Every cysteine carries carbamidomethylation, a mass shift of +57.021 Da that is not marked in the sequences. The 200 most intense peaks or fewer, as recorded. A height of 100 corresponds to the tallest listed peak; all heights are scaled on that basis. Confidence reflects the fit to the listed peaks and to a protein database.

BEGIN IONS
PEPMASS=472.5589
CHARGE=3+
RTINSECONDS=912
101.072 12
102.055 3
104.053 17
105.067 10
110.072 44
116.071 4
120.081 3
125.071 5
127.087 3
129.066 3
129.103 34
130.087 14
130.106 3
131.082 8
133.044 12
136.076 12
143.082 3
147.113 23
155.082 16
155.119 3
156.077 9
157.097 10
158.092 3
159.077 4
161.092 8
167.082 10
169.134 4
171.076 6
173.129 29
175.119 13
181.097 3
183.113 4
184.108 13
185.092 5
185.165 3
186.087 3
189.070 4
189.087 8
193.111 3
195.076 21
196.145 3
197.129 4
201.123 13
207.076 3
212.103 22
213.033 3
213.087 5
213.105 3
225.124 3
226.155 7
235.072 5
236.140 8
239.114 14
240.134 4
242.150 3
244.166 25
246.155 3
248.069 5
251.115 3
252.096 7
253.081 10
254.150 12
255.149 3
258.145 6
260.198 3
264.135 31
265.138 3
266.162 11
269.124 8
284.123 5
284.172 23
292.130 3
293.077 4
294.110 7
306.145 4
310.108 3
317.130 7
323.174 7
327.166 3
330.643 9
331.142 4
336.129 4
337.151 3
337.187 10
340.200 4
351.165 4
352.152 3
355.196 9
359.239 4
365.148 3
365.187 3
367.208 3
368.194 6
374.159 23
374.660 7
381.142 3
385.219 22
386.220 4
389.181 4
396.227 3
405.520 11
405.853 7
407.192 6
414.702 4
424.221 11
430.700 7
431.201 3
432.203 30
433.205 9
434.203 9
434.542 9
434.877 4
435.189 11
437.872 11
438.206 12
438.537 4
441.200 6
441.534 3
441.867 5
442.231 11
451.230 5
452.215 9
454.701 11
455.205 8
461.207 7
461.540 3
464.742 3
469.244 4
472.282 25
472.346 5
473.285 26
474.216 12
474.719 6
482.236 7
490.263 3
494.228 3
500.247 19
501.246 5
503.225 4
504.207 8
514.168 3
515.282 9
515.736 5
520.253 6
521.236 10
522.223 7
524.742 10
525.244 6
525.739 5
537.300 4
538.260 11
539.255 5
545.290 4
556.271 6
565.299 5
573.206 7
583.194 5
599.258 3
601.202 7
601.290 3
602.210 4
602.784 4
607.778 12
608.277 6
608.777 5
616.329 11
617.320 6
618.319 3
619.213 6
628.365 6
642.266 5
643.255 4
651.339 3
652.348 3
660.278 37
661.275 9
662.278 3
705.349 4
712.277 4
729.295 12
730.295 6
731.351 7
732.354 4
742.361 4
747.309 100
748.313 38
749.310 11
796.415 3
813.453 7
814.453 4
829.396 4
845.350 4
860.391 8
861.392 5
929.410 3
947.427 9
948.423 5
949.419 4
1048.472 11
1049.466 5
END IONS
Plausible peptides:
- NPGVTSISCDTHK, 0.99
Mods: only the fixed ones | Precursor error: +2.7 ppm | Intensity explained: 53% | Bond coverage: 12 of 12 | Measured neutral mass: 1414.655 Da | Order taken from the database: none
Assignments: Imm-H = 110.072, internal-PG-28 = 127.087, y1-18 = 129.103, y1-17 = 130.087, y1-18 iso1 = 130.106, Imm-C(cam) = 133.044, y1 = 147.113, internal-PG = 155.082, internal-GV = 157.097, internal-TS-28 = 161.092, internal-TS-18 = 171.076, internal-VT-28 = 173.129, internal-VT-18 = 183.113, a2 = 184.108, internal-TS = 189.087, y3^2 = 193.111, b2-17 = 195.076, internal-VT = 201.123, b2 = 212.103, b2 iso1 = 213.105, internal-TH = 239.114, internal-GVT-18 = 240.134, internal-SC = 248.069, b3-18 = 251.115, b3-17 = 252.096, internal-PGV = 254.150, internal-GVT = 258.145, y2-18 = 266.162, b3 = 269.124, y2 = 284.172, y5^2 = 330.643, y5^2 iso1 = 331.142, a4 = 340.200, b4-17 = 351.165, internal-PGVT = 355.196, y3-18 = 367.208, b4 = 368.194, y6^2 = 374.159, y6^2 iso1 = 374.660, y3 = 385.219, y3 iso1 = 386.220, y7^2 = 430.700, y7^2 iso1 = 431.201, y12^3 = 434.542, y12^3 iso1 = 434.877, internal-PGVTS = 442.231, b5-18 = 451.230, b5-17 = 452.215, b5 = 469.244, y8^2 = 474.216, y8^2 iso1 = 474.719, y4-18 = 482.236, y4 = 500.247, y4 iso1 = 501.246, internal-CDTH = 514.168, y9-18^2 = 515.736, y9^2 = 524.742, y9^2 iso1 = 525.244, b6-18 = 538.260, b6 = 556.271, y11^2 = 602.784, y5-18 = 642.266, y5-17 = 643.255, y5 = 660.278, y5 iso1 = 661.275, y5 iso2 = 662.278, y6-18 = 729.295, y6-18 iso1 = 730.295, y6 = 747.309, y6 iso1 = 748.313, y6 iso2 = 749.310, y7 = 860.391, y7 iso1 = 861.392, y8-18 = 929.410, y8 = 947.427, y8 iso1 = 948.423, y8 iso2 = 949.419, y9 = 1048.472

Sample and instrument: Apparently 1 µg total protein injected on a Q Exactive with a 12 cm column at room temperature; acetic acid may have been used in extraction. Digestion protease: trypsin. Peptide fragmentation: HCD.